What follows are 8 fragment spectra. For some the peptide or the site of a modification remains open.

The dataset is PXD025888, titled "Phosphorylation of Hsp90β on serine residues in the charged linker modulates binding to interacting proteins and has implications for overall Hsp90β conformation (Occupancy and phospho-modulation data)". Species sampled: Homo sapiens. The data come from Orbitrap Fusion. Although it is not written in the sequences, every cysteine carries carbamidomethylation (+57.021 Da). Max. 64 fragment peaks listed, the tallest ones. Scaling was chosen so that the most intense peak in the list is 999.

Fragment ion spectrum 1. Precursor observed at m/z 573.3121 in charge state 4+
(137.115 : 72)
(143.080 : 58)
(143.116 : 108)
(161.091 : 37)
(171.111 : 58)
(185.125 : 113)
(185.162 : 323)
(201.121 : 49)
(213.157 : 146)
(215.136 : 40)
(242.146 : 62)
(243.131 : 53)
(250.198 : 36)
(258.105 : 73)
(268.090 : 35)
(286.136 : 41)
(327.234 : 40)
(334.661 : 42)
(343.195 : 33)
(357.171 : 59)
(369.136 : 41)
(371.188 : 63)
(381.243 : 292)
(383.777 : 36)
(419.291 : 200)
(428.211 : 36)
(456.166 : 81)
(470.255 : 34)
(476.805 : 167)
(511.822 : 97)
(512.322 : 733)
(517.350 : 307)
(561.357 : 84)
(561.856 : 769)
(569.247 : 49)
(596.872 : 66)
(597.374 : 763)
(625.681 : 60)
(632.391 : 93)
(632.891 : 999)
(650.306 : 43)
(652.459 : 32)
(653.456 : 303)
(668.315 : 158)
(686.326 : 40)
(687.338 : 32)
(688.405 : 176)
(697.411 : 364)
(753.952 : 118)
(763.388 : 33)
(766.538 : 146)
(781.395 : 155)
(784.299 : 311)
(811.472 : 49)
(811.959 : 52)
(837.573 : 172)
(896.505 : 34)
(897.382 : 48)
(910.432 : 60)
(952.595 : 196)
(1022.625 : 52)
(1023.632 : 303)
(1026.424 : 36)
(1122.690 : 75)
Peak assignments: y1 at 185.125, y3 at 381.243, y4 at 517.350, y5 at 653.456, y5²⁺ at 327.234, y6 at 766.538, y6²⁺ at 383.777, y7 at 837.573, y7²⁺ at 419.291, y8 at 952.595, y8²⁺ at 476.805, y9 at 1023.632, y9²⁺ at 512.322, y10²⁺ at 561.856, y11²⁺ at 597.374, y12²⁺ at 632.891, y13²⁺ at 697.411, y14²⁺ at 753.952, y15²⁺ at 811.472, b2 at 213.157, b7 at 784.299, b8 at 897.382, b9 at 1026.424, y13-H2O²⁺ at 688.405, y17-H3PO4²⁺ at 896.505, b5-H3PO4 at 470.255, b7-H3PO4 at 686.326, a2 at 185.162, AA internal at 143.080, AV-CO internal at 143.116, AV internal at 171.111, LS internal at 201.121, LE-CO internal at 215.136, AAV internal at 242.146, LE internal at 243.131, LK[Label:13C(6)15N(2)] internal at 250.198, ADA internal at 258.105, VAD internal at 286.136, AVAD internal at 357.171, EAAV internal at 371.188, b7-H3PO4 isotope at 687.338
Match: VLSTS[Phospho]TDLEAAVADALK[Label:13C(6)15N(2)]K[Label:13C(6)15N(2)]PVR[Label:13C(6)15N(4)]
Chance of being right: 0.65
Other contenders: VLS[Phospho]TSTDLEAAVADALK[Label:13C(6)15N(2)]K[Label:13C(6)15N(2)]PVR[Label:13C(6)15N(4)] (0.20); VLST[Phospho]STDLEAAVADALK[Label:13C(6)15N(2)]K[Label:13C(6)15N(2)]PVR[Label:13C(6)15N(4)] (0.10); VLSTST[Phospho]DLEAAVADALK[Label:13C(6)15N(2)]K[Label:13C(6)15N(2)]PVR[Label:13C(6)15N(4)] (0.05)
These differ only in where the modification sits.

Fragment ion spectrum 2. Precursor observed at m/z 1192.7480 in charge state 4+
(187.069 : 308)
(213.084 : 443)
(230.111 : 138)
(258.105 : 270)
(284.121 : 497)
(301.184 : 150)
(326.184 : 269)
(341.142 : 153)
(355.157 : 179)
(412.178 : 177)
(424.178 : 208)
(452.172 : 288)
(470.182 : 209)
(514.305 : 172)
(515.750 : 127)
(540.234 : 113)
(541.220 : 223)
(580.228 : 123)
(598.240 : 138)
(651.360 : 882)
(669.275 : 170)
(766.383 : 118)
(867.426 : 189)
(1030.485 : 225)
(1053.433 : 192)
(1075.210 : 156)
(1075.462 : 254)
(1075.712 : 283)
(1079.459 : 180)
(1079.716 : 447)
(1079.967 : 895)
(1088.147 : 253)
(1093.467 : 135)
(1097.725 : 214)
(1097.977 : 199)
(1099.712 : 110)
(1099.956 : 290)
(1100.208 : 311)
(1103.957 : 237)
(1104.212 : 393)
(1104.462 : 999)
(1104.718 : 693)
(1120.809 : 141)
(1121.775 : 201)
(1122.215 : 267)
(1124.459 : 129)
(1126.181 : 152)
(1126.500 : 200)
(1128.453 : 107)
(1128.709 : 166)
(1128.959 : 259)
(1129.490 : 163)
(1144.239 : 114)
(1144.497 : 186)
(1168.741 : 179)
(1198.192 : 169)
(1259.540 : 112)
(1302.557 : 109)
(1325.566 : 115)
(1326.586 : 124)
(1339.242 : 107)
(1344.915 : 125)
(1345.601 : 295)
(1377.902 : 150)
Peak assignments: no assignments
Match: no peptide assigned

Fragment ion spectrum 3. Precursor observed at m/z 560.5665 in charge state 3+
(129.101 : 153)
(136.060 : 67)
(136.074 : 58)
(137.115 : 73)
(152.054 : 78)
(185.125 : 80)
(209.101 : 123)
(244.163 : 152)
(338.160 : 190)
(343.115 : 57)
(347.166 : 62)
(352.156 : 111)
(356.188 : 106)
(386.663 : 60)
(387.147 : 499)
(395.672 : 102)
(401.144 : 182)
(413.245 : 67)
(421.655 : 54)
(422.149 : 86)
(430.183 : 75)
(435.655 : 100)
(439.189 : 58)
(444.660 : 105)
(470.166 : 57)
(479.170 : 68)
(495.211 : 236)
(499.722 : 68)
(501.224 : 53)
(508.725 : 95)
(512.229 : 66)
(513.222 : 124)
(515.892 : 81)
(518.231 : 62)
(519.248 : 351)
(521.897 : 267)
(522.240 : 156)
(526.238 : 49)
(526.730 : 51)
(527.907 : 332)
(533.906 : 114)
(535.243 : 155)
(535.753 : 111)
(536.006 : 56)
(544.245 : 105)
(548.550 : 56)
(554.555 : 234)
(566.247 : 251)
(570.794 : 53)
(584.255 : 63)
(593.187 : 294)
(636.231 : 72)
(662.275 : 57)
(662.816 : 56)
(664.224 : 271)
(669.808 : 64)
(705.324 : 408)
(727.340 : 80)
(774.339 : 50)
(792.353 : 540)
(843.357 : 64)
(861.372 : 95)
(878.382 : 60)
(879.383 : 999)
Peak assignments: y1 at 185.125, y3 at 356.188, y4 at 519.248, y5 at 705.324, y6 at 792.353, y7 at 879.383, y8²⁺ at 508.725, y9²⁺ at 544.245, b5 at 593.187, b6 at 664.224, b7²⁺ at 401.144, b8²⁺ at 444.660, y6-H2O at 774.339, y7-H2O at 861.372, y8-H2O²⁺ at 499.722, y9-H2O²⁺ at 535.243, b5-H3PO4 at 495.211, b6-H3PO4 at 566.247, b7-H3PO4²⁺ at 352.156, b8-H3PO4²⁺ at 395.672, b8-H2O²⁺ at 435.655, b9-H3PO4²⁺ at 439.189, b9-H2O²⁺ at 479.170, a6 at 636.231, precursor-H2O³⁺ at 554.555, AH internal at 209.101, imm Y at 136.074, y9-H2O²⁺ isotope at 535.753
Match: GR[Label:13C(6)15N(4)]S[Phospho]SDAHSSWYNGR[Label:13C(6)15N(4)]
Chance of being right: 0.60
Other contenders: GR[Label:13C(6)15N(4)]SS[Phospho]DAHSSWYNGR[Label:13C(6)15N(4)] (0.35)
These differ only in where the modification sits.

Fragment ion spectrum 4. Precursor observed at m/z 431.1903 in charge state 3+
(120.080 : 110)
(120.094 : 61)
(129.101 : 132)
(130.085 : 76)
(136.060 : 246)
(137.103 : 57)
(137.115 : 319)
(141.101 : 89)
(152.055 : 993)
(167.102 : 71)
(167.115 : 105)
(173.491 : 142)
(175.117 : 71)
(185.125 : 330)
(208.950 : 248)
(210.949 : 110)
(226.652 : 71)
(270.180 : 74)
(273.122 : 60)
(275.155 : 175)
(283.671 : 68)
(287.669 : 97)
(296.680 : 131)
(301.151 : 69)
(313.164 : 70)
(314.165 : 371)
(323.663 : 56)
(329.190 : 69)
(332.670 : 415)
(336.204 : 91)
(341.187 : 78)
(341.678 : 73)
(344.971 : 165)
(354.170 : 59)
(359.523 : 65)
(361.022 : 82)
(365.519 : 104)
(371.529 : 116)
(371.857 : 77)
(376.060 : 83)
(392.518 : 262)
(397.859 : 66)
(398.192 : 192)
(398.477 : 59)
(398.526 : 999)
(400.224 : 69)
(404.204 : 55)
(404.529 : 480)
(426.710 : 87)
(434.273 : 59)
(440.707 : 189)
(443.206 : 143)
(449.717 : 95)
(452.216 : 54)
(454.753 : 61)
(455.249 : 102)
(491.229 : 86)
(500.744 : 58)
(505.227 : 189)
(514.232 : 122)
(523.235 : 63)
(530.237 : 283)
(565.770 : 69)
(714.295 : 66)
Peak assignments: y1 at 185.125, y2 at 314.165, y3 at 443.206, y4 at 530.237, b2²⁺ at 167.115, y8-H3PO4²⁺ at 514.232, b4-H3PO4²⁺ at 275.155, b5-H3PO4²⁺ at 332.670, b7-H3PO4²⁺ at 440.707, b8-H3PO4²⁺ at 505.227, precursor-H3PO4³⁺ at 398.526, imm F at 120.080
Match: R[Label:13C(6)15N(4)]R[Label:13C(6)15N(4)]FS[Phospho]DSEER[Label:13C(6)15N(4)]
Chance of being right: 0.98

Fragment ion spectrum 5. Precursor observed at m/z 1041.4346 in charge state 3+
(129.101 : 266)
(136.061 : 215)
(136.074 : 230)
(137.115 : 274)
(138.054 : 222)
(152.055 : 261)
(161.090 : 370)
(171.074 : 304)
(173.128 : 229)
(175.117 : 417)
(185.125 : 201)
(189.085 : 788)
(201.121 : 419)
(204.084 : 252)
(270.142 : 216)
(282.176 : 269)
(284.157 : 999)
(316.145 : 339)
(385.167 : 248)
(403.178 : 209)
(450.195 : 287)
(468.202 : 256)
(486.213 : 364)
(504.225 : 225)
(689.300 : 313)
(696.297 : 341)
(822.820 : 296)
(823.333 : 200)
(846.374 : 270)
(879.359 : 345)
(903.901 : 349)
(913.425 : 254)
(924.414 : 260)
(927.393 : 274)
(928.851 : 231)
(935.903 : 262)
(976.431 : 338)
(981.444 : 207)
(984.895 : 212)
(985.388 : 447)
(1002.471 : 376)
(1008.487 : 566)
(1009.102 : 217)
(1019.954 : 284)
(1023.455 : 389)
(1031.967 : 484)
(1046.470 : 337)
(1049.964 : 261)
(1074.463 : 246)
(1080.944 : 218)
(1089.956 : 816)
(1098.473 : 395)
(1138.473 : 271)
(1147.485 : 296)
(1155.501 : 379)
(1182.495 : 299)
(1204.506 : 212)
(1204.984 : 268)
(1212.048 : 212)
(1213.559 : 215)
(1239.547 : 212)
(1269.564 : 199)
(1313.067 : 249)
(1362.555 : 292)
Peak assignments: no assignments
Match: unidentified

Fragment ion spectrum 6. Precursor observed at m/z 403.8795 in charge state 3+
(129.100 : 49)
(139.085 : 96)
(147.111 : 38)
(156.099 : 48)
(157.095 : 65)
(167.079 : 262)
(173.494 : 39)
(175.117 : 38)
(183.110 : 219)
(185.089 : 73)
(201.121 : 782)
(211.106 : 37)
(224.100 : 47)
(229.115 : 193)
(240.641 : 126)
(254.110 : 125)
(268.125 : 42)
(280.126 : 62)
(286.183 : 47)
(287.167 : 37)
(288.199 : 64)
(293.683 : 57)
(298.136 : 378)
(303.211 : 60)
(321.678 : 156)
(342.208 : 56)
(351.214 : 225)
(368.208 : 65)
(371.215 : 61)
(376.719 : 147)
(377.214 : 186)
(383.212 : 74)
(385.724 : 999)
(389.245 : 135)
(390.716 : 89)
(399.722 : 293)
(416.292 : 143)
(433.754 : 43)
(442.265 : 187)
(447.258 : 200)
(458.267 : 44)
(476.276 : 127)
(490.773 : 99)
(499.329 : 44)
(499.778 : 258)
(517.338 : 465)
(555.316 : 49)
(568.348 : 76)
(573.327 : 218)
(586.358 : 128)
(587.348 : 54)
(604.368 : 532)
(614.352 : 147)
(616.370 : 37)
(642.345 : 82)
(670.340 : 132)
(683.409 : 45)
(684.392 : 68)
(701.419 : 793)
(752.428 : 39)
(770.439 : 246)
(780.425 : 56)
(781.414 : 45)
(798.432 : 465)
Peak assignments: y1 at 147.111, y2 at 303.211, y3 at 416.292, y4 at 517.338, y5 at 604.368, y6 at 701.419, y6²⁺ at 351.214, b2 at 229.115, y1-H2O at 129.100, y2-NH3 at 286.183, y4-H2O at 499.329, y5-H2O at 586.358, y5-NH3 at 587.348, y5-H2O²⁺ at 293.683, y6-H2O at 683.409, y6-NH3 at 684.392, y7-H3PO4 at 770.439, y7-H3PO4²⁺ at 385.724, y8-H3PO4²⁺ at 442.265, y9-H3PO4²⁺ at 499.778, b2-H2O at 211.106, a2 at 201.121, precursor-H3PO4³⁺ at 371.215, PS-CO internal at 157.095, PS-H2O internal at 167.079, PS internal at 185.089, STLR internal at 458.267, PSTLR internal at 555.316
Match: IDIS[Phospho]PSTLRK
Chance of being right: 0.99

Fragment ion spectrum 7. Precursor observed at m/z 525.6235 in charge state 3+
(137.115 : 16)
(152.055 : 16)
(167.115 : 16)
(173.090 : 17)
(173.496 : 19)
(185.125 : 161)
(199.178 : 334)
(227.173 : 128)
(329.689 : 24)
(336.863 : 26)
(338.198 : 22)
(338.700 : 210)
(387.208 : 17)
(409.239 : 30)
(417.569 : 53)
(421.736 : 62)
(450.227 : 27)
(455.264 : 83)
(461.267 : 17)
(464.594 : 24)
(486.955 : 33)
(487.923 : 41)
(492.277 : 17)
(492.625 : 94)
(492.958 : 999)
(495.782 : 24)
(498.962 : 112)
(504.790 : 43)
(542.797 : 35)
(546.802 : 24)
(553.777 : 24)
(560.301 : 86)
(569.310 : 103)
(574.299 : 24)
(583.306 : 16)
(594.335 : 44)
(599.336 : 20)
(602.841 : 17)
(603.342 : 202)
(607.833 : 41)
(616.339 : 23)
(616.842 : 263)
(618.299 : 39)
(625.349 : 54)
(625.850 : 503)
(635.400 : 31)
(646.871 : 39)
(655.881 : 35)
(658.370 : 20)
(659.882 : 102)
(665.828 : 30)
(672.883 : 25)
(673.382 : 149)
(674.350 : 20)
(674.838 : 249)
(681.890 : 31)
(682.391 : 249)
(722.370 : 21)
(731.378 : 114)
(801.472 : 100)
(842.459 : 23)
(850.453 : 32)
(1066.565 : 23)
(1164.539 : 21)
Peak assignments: y1 at 185.125, y5²⁺ at 338.700, y8²⁺ at 553.777, y9²⁺ at 618.299, y10²⁺ at 674.838, y11²⁺ at 731.378, y11³⁺ at 487.923, b2 at 227.173, b5 at 635.400, b7²⁺ at 450.227, y1-H2O at 167.115, y7-H3PO4 at 842.459, y7-H3PO4²⁺ at 421.736, y8-H3PO4²⁺ at 504.790, y9-H3PO4²⁺ at 569.310, y10-H3PO4²⁺ at 625.850, y10-H2O²⁺ at 665.828, y11-H3PO4²⁺ at 682.391, y11-H2O²⁺ at 722.370, b7-H3PO4 at 801.472, b11-H3PO4²⁺ at 646.871, a2 at 199.178, precursor-H3PO4³⁺ at 492.958, LER[Label:13C(6)15N(4)] internal at 409.239, PIR[Label:13C(6)15N(4)]D internal at 492.277
Match: LLLER[Label:13C(6)15N(4)]PS[Phospho]PIR[Label:13C(6)15N(4)]DR[Label:13C(6)15N(4)]
Chance of being right: 0.99

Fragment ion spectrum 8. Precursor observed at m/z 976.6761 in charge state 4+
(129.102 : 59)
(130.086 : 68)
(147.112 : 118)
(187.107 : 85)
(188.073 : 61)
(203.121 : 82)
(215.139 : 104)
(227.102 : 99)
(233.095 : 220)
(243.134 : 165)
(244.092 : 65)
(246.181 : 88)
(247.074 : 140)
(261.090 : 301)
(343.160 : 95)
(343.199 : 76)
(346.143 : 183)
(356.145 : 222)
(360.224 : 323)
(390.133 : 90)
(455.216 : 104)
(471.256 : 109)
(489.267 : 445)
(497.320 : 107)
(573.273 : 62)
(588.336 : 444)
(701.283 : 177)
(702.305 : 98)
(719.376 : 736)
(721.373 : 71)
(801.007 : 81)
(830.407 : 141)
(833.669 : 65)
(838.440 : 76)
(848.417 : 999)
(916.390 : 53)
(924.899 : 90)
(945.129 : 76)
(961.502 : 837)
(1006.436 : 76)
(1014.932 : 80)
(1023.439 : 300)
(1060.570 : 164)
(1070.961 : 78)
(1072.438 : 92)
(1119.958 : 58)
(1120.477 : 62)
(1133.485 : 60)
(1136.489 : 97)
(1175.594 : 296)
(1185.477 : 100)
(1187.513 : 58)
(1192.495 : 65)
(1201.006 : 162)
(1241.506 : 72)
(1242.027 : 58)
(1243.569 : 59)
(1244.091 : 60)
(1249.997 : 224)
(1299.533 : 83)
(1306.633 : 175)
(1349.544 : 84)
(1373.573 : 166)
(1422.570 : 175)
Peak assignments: y1 at 147.112, y2 at 246.181, y3 at 360.224, y4 at 489.267, y5 at 588.336, y6 at 719.376, y7 at 848.417, y8 at 961.502, y9 at 1060.570, y10 at 1175.594, y11 at 1306.633, b2 at 261.090, b3 at 390.133, b9 at 1133.485, b11 at 1349.544, b15²⁺ at 924.899, b17²⁺ at 1072.438, b19²⁺ at 1185.477, b20²⁺ at 1249.997, b20³⁺ at 833.669, b21²⁺ at 1299.533, b23²⁺ at 1422.570, y1-H2O at 129.102, y1-NH3 at 130.086, y3-NH3 at 343.199, y4-H2O at 471.256, y7-H2O at 830.407, b15-NH3²⁺ at 916.390, b17-H3PO4²⁺ at 1023.439, b19-H3PO4²⁺ at 1136.489, b20-H3PO4²⁺ at 1201.006, b23-H3PO4²⁺ at 1373.573, a2 at 233.095, LE-CO internal at 215.139, PE internal at 227.102, LE internal at 243.134, QD internal at 244.092, MD internal at 247.074, VEN internal at 343.160, VMD internal at 346.143, PEE internal at 356.145, PEEV internal at 455.216, PEEVMD internal at 701.283
Match: MEEETEVRESEKQQDS[Phospho]QPEEVMDVLEMVENVK
Chance of being right: 0.90
Other contenders: MEEETEVRES[Phospho]EKQQDSQPEEVMDVLEMVENVK (0.05)
These differ only in where the modification sits.